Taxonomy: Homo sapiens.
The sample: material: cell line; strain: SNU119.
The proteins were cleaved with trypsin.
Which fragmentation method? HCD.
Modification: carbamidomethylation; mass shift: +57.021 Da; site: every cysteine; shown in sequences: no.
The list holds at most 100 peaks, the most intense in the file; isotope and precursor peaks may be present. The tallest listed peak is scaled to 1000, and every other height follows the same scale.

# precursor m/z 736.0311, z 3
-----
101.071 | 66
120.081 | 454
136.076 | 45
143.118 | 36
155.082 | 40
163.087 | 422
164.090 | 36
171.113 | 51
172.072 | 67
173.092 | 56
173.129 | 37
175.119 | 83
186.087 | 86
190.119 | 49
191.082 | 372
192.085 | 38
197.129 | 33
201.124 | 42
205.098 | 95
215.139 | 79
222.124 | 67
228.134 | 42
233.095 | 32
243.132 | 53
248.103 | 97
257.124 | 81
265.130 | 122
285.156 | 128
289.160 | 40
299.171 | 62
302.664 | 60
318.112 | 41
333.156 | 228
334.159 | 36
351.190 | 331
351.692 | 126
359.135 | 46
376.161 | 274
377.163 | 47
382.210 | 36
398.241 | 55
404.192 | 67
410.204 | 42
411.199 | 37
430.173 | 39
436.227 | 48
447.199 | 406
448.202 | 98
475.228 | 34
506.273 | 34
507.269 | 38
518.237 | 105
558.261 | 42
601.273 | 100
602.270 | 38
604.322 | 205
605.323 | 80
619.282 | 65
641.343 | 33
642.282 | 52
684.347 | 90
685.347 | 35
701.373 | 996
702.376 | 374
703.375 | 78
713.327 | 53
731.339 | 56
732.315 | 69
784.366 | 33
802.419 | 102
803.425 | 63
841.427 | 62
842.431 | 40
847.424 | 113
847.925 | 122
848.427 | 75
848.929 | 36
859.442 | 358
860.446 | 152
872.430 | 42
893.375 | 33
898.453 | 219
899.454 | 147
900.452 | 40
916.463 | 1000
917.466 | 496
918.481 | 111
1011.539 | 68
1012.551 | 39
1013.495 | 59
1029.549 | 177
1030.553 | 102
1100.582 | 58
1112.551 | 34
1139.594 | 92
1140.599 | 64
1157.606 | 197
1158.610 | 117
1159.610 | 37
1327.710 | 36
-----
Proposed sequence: [Carbamyl]-FGQAATMEGIGAIGGTPPAFNR
Confidence: very high, 99%
Calculated monoisotopic mass: 2205.0637 Da
Precursor error: +3.5 ppm
Share of listed intensity explained: 83%
Protein: Non-POU domain-containing octamer-binding protein (NONO, Q15233)
Residues whose order the peaks leave open: M7-E8, G9-I10
Ion assignments: 916.463 -> y9, 701.373 -> y6, 917.466 -> y9 isotope, 120.081 -> immonium F, 163.087 -> a1, 447.199 -> b4, 702.376 -> y6 isotope, 191.082 -> b1, 859.442 -> y8, 351.190 -> y6(2+), 376.161 -> b3, 333.156 -> internal-AFN, 898.453 -> y9-18, 604.322 -> y5, 1157.606 -> y12, 1029.549 -> y10, 860.446 -> y8 isotope, 899.454 -> y9-18 isotope, 351.692 -> y6(2+) isotope, 1158.610 -> y12 isotope, 518.237 -> b5, 1030.553 -> y10 isotope, 802.419 -> y7, 601.273 -> b6-18, 448.202 -> b4 isotope, 248.103 -> b2, 1139.594 -> y12-18, 684.347 -> y6-17, 186.087 -> internal-GQ, 175.119 -> y1, 257.124 -> internal-GQA, 605.323 -> y5 isotope, 703.375 -> y6 2nd isotope, 732.315 -> b7-18, 1011.539 -> y10-18, 101.071 -> immonium Q, 619.282 -> b6, 1140.599 -> y12-18 isotope, 803.425 -> y7 isotope, 299.171 -> internal-GIGA, 841.427 -> y8-18, 302.664 -> y5(2+), 1100.582 -> y11, 173.092 -> internal-AT, 171.113 -> internal-GI, 436.227 -> y3, 377.163 -> b3 isotope, 359.135 -> b3-17, 228.134 -> internal-GIG, 318.112 -> internal-MEG, 289.160 -> y2, 900.452 -> y9-18 2nd isotope, 155.082 -> internal-AT-18, 842.431 -> y8-18 isotope, 430.173 -> b4-17, 1012.551 -> y10-18 isotope, 507.269 -> y4, 192.085 -> b1 isotope, 1159.610 -> y12 2nd isotope, 143.118 -> internal-GI-28, 164.090 -> a1 isotope, 334.159 -> internal-AFN isotope, 1327.710 -> y14, 685.347 -> y6-17 isotope, 506.273 -> y10-18(2+), 233.095 -> internal-TM